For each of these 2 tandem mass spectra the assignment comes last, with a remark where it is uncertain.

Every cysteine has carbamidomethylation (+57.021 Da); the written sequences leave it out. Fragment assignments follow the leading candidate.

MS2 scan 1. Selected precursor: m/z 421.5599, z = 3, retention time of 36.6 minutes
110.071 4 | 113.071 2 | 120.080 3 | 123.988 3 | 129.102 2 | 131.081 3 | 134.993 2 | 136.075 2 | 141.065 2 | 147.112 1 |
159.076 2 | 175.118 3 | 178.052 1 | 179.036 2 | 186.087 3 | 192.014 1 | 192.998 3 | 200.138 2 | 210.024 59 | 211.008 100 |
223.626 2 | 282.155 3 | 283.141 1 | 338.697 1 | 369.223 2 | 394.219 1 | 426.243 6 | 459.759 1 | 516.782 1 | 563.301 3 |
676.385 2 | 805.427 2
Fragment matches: 131.08 -> a2 | 120.08 -> immonium F | 141.07 -> b2-H2O | 129.10 -> y1-H2O | 805.43 -> y6 | 159.08 -> b2 | 516.78 -> y8^2+ | 147.11 -> y1 | 459.76 -> y7^2+
Suggested sequence: TGANIPWIFDK via the M+1 peak (confidence 75%)

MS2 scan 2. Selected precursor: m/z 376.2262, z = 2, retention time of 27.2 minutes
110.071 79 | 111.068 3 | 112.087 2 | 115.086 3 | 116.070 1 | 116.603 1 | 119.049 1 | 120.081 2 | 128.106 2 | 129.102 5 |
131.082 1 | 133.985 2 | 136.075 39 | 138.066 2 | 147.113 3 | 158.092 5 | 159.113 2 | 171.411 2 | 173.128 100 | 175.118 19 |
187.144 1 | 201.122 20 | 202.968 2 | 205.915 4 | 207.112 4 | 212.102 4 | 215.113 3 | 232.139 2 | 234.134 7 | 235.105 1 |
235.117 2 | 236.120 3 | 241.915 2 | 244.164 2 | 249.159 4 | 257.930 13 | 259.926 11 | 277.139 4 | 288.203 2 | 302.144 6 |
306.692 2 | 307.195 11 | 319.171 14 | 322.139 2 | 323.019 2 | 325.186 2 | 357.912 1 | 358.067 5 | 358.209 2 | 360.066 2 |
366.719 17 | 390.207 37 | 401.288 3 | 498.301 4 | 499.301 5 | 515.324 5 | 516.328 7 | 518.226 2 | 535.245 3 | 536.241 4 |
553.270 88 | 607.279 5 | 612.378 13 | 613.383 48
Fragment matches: 110.07 -> immonium H | 613.38 -> y6 isotope | 175.12 -> y1 | 612.38 -> y6 | 307.20 -> y6^2+ isotope | 516.33 -> y5 isotope | 158.09 -> y1-NH3 | 515.32 -> y5 | 498.30 -> y5-NH3 | 215.11 -> y2-NH3 | 112.09 -> immonium R-NH3 | 232.14 -> y2 | 235.12 -> b2 | 306.69 -> y6^2+
Suggested sequence: HPGLLGR via the M+2 peak (confidence 50%)

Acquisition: The digest was prepared with trypsin. The fragmentation method was HCD, and the measurements were made on Q Exactive.